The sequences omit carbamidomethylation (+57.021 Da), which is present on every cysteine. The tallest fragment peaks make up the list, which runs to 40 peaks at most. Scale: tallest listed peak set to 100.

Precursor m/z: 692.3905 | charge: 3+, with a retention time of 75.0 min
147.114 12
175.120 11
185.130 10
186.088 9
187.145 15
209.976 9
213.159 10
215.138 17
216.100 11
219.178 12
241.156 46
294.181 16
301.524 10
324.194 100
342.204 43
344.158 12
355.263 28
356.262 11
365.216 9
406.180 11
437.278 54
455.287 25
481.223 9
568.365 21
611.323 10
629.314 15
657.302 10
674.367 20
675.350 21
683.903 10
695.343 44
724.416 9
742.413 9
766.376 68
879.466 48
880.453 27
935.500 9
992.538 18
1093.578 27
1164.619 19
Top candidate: [Formyl]-LVTLISQQATLLASNEAFK
Est. probability: 90%
PTMs: formylation on the N-terminus
Formula: C93H155N23O30
Calculated mass: 2074.1310 Da
Intensity explained: 72%
Cleavages seen: 13 of 18
Source protein: B-cell receptor-associated protein 31 (BCAP31, P51572)
Residues: 119-137
Protein's organism: Homo sapiens
Measured neutral mass: 2074.150 Da
Labelled peaks: 147.114 y1, 185.130 internal LA, 187.145 internal TL-CO, 213.159 a2, 215.138 internal TL, 216.100 internal SQ, 241.156 b2, 294.181 y2, 324.194 b3-H2O, 342.204 b3, 344.158 internal SQQ, 365.216 y3, 437.278 b4-H2O, 455.287 b4, 568.365 b5, 695.343 y6, 766.376 y7, 879.466 y8, 992.538 y9, 1093.578 y10, 1164.619 y11

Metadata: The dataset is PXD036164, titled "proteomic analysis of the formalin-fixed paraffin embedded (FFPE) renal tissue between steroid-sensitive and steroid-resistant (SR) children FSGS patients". The sample comes from Homo sapiens. Recorded for this sample: material: kidney biopsy, formalin-fixed paraffin-embedded; clinical group: focal segmental glomerulosclerosis (children). Proteolysis: trypsin. Mass spectrometer Q Exactive HF, fragmentation HCD.